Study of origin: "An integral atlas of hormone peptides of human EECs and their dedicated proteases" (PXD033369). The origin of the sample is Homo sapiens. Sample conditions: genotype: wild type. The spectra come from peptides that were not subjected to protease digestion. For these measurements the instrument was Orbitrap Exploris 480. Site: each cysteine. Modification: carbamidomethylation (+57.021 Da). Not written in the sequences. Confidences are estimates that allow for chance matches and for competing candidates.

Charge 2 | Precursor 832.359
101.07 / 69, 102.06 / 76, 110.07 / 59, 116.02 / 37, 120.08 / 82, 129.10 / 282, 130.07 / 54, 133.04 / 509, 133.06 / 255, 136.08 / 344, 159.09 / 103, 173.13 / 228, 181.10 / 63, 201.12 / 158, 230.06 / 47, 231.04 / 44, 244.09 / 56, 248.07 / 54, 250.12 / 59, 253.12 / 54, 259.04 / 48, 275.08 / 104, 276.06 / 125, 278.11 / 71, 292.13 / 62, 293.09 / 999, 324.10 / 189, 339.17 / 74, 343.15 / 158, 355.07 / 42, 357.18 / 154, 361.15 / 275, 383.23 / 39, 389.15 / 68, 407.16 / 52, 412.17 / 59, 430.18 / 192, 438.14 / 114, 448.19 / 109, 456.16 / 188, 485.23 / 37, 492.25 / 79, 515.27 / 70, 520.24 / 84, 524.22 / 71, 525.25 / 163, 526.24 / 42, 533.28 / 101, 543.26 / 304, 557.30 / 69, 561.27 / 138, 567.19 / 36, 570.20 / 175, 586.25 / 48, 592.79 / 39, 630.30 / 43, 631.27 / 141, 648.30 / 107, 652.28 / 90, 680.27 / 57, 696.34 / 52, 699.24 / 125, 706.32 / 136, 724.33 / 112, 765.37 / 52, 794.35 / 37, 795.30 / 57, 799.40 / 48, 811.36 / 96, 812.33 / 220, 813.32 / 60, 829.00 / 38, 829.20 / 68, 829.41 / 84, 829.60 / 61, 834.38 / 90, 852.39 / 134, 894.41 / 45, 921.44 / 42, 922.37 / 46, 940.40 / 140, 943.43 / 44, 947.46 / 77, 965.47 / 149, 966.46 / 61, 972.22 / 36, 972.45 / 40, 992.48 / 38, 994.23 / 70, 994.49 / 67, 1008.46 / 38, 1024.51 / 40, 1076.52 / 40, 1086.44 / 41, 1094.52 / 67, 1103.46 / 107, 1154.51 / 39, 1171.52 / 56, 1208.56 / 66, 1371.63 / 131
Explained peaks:
mz,ion
133.06,y1 +N
293.09,y2 +C
456.16,y3 +Y
570.20,y4 +N
699.24,y5 +E
812.33,y6 +L
1103.46,y8 +YQ
201.12,b2 +SI
361.15,b3 +C
448.19,b4 +S
561.27,b5 +L
724.33,b6 +Y
852.39,b7 +Q
965.47,b8 +L
1094.52,b9 +E
1208.56,b10 +N
1371.63,b11 +Y
275.08,y2-H2O
276.06,y2-NH3
438.14,y3-H2O
795.30,y6-NH3
922.37,y7-H2O
343.15,b3-H2O
430.18,b4-H2O
543.26,b5-H2O
706.32,b6-H2O
834.38,b7-H2O
1076.52,b9-H2O
173.13,a2
533.28,a5
696.34,a6
230.06,int(CS-H2O)
244.09,int(EN)
248.07,int(CS)
250.12,int(NY-CO)
278.11,int(NY)
292.13,int(YQ)
324.10,int(YC)
339.17,int(LEN-H2O)
357.18,int(LEN)
389.15,int(ENY-H2O)
407.16,int(ENY)
485.23,int(QLEN)
492.25,int(SLYQ)
520.24,int(LENY)
524.22,int(CSLY)
567.19,int(ENYC)
101.07,immonium Q
102.06,immonium E
133.04,immonium C(cam)
136.08,immonium Y
Match: SICSLYQLENYCN
Certainty: 99%
Modifications: only the fixed ones | Molecular formula: C70H106N18O25S2 | Calculated mass: 1662.7018 Da | Backbone bonds with an ion: 11 of 12 | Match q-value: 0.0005 | Protein: Insulin (INS, P01308) | Neutral mass: 1662.703 Da | Order not shown by the fragments: S1-I2